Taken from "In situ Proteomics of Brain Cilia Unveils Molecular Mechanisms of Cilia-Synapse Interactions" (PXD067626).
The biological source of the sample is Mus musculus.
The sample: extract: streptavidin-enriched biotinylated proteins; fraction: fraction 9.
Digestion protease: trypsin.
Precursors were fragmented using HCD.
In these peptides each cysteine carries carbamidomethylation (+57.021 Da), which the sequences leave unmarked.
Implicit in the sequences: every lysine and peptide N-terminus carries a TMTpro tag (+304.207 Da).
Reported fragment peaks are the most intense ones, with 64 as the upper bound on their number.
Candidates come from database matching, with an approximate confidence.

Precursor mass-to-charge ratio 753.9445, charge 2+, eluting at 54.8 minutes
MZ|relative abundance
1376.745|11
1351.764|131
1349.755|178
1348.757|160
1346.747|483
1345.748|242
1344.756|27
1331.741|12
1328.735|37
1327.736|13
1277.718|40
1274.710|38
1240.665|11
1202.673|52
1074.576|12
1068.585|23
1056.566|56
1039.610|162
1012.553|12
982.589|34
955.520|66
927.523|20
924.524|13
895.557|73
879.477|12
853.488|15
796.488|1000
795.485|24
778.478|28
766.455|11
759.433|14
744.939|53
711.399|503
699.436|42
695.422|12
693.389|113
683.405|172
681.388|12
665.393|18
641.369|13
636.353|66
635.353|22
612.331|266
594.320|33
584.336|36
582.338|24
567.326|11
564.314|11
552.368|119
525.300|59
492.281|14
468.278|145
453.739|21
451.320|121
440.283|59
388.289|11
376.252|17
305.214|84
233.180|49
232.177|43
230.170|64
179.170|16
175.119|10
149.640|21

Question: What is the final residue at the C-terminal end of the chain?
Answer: Lysine [K].

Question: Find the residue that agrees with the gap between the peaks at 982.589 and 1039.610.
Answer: It works out to 57.021, which fits glycine (G) (residue mass 57.021).

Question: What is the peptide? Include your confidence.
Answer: YGSVPFTK
Confidence: almost certain
Alternative assignments: none close

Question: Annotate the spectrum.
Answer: y4 = 796.488, b4 = 711.399, b3 = 612.331, a4 = 683.405, y7 = 1039.610, b1 = 468.278, y1 = 451.320, y2 = 552.368, b4-H2O = 693.389, whole tag = 305.214, y5 = 895.557, b6 = 955.520, a1 = 440.283, b2 = 525.300, b7 = 1056.566, p-H2O^2 = 744.939, y3 = 699.436, a3 = 584.336, y6 = 982.589, b3-H2O = 594.320, y4-H2O = 778.478, a6 = 927.523